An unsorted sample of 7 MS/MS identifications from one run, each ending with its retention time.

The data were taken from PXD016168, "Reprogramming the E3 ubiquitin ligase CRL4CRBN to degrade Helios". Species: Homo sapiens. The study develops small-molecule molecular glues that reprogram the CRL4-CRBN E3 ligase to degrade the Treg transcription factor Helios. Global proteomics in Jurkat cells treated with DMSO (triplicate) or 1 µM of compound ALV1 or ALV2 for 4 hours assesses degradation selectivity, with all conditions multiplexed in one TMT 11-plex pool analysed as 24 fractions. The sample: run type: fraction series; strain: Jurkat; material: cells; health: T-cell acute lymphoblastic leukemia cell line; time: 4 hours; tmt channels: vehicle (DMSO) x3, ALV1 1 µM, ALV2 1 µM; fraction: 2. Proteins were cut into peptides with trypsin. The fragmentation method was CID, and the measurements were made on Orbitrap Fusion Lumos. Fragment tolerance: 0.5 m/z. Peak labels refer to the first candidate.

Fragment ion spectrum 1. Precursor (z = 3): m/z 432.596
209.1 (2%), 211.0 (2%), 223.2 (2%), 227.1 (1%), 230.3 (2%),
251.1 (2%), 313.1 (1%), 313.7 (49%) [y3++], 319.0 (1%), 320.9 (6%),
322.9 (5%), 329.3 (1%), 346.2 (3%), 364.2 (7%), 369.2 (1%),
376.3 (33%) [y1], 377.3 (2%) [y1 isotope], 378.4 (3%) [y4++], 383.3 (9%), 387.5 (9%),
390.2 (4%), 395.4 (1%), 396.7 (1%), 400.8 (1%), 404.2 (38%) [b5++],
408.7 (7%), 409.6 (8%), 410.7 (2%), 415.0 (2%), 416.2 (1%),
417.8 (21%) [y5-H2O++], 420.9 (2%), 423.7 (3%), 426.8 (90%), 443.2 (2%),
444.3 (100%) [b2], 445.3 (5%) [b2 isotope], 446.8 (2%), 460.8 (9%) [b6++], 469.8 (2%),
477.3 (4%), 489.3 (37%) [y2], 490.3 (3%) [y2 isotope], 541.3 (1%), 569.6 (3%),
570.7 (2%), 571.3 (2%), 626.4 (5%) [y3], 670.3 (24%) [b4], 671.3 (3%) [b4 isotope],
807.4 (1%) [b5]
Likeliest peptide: (tmt)-VDPEHLK(tmt) (near certain)
RT (min): 33.6

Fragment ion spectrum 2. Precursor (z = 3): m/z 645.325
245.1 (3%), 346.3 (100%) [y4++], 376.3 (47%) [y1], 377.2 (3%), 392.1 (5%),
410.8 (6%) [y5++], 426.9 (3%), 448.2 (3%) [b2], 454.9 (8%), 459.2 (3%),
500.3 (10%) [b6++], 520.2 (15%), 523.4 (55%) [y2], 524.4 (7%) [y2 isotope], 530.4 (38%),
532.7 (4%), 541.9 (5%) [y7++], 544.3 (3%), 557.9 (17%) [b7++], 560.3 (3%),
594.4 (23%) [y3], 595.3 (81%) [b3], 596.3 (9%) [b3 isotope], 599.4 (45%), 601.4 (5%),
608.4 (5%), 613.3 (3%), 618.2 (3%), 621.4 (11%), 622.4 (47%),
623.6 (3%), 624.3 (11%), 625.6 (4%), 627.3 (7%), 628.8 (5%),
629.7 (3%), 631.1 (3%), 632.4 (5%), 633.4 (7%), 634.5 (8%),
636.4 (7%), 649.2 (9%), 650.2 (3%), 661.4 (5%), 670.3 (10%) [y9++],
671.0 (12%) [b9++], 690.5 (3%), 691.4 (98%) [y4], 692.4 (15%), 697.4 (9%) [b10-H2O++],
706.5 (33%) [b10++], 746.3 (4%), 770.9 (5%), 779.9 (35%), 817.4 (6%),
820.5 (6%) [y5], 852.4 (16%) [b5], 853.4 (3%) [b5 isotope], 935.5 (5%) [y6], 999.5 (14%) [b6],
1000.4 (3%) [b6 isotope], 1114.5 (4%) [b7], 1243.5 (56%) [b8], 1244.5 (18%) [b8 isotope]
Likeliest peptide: (tmt)-M(ox)AFPC(cam)FDEPAFK(tmt) (near certain)
RT (min): 152.6

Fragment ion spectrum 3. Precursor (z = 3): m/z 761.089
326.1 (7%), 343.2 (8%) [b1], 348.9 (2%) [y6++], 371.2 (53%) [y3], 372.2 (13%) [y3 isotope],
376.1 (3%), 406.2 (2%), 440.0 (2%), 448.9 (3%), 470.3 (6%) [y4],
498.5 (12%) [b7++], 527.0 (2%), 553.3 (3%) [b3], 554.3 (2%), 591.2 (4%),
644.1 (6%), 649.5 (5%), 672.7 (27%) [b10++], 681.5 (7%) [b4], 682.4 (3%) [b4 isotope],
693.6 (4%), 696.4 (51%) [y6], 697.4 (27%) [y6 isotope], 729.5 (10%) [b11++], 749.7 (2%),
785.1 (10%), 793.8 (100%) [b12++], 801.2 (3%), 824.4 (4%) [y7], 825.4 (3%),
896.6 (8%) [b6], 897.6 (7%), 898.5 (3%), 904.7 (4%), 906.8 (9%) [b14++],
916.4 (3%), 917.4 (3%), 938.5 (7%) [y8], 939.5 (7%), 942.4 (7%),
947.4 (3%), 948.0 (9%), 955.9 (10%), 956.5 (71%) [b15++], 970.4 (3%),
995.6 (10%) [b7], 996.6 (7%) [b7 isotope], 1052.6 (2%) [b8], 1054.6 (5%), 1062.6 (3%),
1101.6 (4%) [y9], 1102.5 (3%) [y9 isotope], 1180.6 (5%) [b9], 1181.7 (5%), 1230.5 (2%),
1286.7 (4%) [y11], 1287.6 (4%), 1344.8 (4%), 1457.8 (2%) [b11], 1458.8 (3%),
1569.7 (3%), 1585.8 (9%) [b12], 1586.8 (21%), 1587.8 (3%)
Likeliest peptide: (tmt)-LPLQSQVGQYNQPEVPVR (near certain)
RT (min): 120.7

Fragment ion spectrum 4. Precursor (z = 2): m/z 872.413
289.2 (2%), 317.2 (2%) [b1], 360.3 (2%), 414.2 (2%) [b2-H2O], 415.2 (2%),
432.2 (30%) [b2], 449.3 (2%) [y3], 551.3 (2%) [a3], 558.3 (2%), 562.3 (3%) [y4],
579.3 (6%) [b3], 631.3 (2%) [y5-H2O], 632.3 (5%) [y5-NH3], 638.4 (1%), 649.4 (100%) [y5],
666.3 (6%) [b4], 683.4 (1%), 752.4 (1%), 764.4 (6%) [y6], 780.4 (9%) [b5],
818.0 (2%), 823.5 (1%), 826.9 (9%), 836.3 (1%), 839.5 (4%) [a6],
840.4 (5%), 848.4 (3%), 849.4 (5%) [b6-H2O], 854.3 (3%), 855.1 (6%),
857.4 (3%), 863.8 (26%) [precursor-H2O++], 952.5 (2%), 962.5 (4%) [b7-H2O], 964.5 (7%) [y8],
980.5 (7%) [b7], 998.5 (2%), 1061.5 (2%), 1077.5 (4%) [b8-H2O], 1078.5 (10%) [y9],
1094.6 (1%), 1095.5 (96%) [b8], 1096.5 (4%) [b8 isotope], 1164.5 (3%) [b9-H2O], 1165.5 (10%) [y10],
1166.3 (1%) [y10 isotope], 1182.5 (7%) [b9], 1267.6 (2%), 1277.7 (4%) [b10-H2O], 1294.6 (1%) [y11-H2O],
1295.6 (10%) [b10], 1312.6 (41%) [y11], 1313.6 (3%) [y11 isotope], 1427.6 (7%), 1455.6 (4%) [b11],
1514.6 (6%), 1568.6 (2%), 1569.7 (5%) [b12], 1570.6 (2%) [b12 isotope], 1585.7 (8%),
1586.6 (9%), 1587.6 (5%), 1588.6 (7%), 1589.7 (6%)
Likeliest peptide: (tmt)-SDFSNSLDSLC(cam)NR (near certain)
RT (min): 72.1

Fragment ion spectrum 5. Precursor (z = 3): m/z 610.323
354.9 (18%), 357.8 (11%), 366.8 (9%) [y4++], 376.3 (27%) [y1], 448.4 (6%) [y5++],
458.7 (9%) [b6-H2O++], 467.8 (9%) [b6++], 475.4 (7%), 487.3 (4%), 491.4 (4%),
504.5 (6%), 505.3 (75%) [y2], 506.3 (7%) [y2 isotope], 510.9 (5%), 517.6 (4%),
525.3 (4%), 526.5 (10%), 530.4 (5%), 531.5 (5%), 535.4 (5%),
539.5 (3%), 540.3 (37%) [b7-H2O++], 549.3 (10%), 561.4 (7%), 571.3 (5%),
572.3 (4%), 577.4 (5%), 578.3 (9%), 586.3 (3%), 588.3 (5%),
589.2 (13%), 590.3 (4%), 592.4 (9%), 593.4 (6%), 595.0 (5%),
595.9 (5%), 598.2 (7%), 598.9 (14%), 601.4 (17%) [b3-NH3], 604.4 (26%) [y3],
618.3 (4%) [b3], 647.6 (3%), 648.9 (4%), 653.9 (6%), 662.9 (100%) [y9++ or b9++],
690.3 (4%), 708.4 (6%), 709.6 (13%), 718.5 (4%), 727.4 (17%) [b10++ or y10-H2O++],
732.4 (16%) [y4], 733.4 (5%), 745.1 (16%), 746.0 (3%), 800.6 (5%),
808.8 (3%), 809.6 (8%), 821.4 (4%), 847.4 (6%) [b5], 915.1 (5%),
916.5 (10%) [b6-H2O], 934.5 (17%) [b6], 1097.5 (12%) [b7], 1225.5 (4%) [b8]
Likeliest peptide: (tmt)-QM(ox)IDNSYQVEK(tmt) (near certain)
RT (min): 41.8

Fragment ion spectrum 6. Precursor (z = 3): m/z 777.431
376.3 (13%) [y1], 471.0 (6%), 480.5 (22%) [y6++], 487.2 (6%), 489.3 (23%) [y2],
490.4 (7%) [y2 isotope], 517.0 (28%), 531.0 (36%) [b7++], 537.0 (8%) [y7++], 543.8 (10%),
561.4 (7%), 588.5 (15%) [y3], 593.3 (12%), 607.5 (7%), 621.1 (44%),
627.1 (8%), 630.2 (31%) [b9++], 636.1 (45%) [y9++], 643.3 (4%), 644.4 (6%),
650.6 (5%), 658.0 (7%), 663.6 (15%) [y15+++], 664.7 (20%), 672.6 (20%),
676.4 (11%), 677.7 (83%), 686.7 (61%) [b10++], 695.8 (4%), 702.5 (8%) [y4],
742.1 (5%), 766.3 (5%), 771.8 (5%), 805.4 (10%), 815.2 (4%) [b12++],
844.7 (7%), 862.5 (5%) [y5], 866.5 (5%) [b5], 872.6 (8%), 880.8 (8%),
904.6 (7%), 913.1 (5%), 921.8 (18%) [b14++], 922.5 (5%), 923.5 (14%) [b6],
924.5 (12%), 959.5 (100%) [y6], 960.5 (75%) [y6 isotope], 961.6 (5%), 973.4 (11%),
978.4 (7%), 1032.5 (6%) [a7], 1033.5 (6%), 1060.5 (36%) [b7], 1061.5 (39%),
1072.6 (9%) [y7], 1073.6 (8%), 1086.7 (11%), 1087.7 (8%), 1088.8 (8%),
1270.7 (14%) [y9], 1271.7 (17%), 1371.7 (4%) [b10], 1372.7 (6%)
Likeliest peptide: (tmt)-LYC(cam)LSGHPTLPC(cam)NVLK(tmt) (near certain)
RT (min): 143.7

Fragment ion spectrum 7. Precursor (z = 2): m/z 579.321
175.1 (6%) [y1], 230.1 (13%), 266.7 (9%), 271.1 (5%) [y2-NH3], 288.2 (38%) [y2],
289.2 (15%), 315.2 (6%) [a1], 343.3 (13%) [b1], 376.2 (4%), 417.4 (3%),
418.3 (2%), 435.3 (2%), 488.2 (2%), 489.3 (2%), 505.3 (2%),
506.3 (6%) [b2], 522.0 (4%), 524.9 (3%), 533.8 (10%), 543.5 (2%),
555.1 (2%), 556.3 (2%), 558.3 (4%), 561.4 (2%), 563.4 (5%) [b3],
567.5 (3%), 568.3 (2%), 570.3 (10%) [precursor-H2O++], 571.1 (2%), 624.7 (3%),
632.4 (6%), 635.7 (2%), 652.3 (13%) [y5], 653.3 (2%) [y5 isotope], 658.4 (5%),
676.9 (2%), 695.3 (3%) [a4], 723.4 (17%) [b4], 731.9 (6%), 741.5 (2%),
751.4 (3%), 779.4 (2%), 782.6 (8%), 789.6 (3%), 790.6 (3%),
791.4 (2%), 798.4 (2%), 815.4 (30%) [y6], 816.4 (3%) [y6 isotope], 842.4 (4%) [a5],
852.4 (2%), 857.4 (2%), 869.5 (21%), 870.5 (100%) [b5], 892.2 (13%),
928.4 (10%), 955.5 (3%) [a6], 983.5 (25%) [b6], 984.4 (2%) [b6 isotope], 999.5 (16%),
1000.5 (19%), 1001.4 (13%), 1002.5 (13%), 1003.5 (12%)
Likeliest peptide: (tmt)-LYGC(cam)FLR (near certain)
RT (min): 103.6